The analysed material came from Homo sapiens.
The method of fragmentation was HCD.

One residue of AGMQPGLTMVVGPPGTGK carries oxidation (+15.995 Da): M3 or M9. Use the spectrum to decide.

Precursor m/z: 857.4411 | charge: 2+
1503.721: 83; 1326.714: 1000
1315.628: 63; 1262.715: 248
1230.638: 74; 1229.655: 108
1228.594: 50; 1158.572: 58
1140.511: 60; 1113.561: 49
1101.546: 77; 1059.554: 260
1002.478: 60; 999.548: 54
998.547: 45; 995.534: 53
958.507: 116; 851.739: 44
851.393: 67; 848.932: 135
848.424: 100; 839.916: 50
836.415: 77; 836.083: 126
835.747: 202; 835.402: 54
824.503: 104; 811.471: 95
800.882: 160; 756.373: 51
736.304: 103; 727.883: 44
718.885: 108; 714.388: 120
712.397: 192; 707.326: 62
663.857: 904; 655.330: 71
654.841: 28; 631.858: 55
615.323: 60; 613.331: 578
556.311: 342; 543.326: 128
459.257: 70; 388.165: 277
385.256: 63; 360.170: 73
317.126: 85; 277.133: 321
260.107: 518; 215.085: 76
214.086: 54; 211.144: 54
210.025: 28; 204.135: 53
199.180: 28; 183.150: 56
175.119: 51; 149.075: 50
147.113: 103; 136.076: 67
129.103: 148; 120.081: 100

The location is M9: AGMQPGLTM[Oxidation]VVGPPGTGK. Localization to M9 is in line with b3 at 260.107, y14^2+ at 663.857 and y14 at 1326.714; localization to M3 is not.

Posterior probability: 0.99
Peak assignments:
y1: 147.113
y2: 204.135
y5: 459.257
y6: 556.311
y7: 613.331
y8: 712.397
y9: 811.471
y10: 958.507
y11: 1059.554
y13: 1229.655
y14: 1326.714
y14^2+: 663.857
y15^2+: 727.883
b3: 260.107
b4: 388.165
b7: 655.330
b8: 756.373
b10: 1002.478
b11: 1101.546
b12: 1158.572
y1-H2O: 129.103
y14-CH4SO: 1262.715
y14-CH4SO^2+: 631.858
y15-H2O^2+: 718.885
a4: 360.170
precursor-NH3^2+: 848.932
internal GMQ: 317.126
internal PGLTM[Oxidation]V: 615.323